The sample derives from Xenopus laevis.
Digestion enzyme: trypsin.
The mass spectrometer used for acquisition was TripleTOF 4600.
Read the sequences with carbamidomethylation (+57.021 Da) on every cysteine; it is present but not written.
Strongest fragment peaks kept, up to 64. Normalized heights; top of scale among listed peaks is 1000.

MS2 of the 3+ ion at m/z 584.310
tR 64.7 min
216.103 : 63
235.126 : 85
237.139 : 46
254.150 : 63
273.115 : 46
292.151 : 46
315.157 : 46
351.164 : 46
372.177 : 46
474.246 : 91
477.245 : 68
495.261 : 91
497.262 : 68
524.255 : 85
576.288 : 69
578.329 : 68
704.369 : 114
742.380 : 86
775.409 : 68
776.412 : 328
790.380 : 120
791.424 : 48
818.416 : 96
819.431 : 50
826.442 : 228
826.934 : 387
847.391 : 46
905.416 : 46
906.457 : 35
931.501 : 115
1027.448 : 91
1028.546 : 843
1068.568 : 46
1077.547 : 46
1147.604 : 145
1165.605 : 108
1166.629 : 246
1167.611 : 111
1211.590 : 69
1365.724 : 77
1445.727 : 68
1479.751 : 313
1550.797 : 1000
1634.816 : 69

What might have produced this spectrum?
VTANSLHPGVAETELGR [99%]

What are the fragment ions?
{"y15": 1550.797, "y10": 1028.546, "y14": 1479.751, "y16^2": 826.442, "y11-18": 1147.604, "y9": 931.501, "y6": 704.369, "y11": 1165.605, "y13": 1365.724, "y16-17": 1634.816, "y7": 775.409, "b3-18": 254.150}

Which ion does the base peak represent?
m/z 1550.797 = y15; the last 15 residues (ANSLHPGVAETELGR), charge 1+.

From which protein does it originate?
NADP-retinol dehydrogenase (rdh13.L, Q6GPF0), residues 223 to 239 (other genes whose proteins hold it: 1).